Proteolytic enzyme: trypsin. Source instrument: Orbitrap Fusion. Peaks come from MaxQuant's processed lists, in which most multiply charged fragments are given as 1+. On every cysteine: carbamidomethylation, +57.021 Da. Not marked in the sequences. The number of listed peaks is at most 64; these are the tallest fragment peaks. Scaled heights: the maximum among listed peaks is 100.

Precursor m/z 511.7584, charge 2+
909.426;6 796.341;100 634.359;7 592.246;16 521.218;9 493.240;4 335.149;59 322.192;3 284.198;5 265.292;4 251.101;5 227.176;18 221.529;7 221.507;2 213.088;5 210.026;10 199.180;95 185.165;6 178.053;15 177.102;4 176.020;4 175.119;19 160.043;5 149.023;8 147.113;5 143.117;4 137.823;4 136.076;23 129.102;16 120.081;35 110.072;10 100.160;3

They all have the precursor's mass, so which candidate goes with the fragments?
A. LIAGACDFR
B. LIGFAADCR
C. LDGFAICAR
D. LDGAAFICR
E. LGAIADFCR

Answer: B
Count of matched b and y ions: 5 for A, 8 for B, 2 for C, 3 for D and 3 for E.

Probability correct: 0.99
Fragment matches: [(120.081, "Imm-F"), (175.119, "y1"), (199.180, "a2"), (227.176, "b2"), (284.198, "b3"), (335.149, "y2"), (521.218, "y4"), (592.246, "y5"), (796.341, "y7"), (909.426, "y8")]